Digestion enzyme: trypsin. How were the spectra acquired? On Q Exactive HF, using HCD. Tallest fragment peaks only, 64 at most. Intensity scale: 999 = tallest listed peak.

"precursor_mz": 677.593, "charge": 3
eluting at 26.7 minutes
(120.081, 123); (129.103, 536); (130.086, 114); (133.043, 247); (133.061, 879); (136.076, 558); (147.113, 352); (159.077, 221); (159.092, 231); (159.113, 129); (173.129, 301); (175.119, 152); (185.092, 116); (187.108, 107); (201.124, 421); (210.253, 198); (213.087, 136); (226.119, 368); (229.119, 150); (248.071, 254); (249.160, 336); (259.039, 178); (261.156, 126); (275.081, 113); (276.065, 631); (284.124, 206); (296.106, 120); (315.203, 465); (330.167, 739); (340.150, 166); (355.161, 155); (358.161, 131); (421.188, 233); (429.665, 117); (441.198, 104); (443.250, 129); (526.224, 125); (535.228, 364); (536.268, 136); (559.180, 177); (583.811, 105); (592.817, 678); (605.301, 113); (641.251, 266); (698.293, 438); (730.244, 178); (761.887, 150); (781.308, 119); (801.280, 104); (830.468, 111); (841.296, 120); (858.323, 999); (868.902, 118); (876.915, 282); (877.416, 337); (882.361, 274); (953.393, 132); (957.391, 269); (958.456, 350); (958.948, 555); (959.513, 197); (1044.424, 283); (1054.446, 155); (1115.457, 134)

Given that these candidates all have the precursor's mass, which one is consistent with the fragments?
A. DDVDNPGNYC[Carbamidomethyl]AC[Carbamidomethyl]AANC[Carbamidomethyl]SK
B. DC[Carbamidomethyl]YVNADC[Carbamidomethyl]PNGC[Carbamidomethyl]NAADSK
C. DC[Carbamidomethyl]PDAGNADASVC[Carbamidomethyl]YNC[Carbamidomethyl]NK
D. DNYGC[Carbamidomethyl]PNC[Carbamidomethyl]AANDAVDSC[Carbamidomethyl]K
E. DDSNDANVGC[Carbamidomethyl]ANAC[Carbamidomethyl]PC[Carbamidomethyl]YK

DC[Carbamidomethyl]PDAGNADASVC[Carbamidomethyl]YNC[Carbamidomethyl]NK, option C.

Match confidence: almost certain
Peak labels: 147.11: y1; 261.16: y2; 421.19: y3; 535.23: y4; 698.29: y5; 858.32: y6; 429.67: y6++; 957.39: y7; 1044.42: y8; 1115.46: y9; 276.07: b2; 559.18: b5; 730.24: b7; 801.28: b8; 129.10: y1-H2O; 130.09: y1-NH3; 841.30: y6-NH3; 248.07: a2; 284.12: internal PDA; 526.22: internal PDAGNA; 133.04: C(cam) immonium; 136.08: Y immonium